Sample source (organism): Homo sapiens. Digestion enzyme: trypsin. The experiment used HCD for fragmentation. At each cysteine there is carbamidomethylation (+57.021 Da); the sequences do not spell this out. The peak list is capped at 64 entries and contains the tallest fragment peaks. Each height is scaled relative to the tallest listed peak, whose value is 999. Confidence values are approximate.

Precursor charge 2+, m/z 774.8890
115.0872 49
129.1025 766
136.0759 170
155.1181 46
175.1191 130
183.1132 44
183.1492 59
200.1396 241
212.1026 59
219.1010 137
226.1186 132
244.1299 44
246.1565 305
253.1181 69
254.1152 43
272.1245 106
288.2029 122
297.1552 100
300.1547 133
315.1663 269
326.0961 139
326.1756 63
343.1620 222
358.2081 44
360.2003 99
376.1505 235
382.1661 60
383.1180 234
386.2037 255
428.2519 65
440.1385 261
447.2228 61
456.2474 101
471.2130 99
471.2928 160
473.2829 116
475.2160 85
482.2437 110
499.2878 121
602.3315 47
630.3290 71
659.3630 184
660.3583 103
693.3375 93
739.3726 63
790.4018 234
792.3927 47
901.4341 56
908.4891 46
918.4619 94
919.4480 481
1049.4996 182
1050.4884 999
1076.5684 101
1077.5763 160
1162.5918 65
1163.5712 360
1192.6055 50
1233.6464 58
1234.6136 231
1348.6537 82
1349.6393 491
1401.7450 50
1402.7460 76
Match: AKDAIMQ(deam)MWLNAR [confident, 99%]
Formula: C67H109N19O19S2
Calculated mass: 1547.7589 Da
Backbone bonds with an ion: 12 of 12
Source protein: Plasmalemma vesicle-associated protein (PLVAP, Q9BX97)
Location: 94-106
Species: Homo sapiens
Residues whose order the peaks leave open: none
Explained peaks:
y1: 175.1191
b2-NH3: 183.1132
b2: 200.1396
internal-KD: 244.1299
y2: 246.1565
b3-H2O: 297.1552
internal-DAI: 300.1547
b3: 315.1663
a4: 358.2081
y3: 360.2003
b4: 386.2037
internal-KDAI: 428.2519
a5: 471.2928
y4: 473.2829
b5: 499.2878
a6: 602.3315
b6: 630.3290
y5: 659.3630
y12²⁺: 739.3726
y6: 790.4018
y7: 919.4480
y8: 1050.4884
y9: 1163.5712
y10: 1234.6136
y11: 1349.6393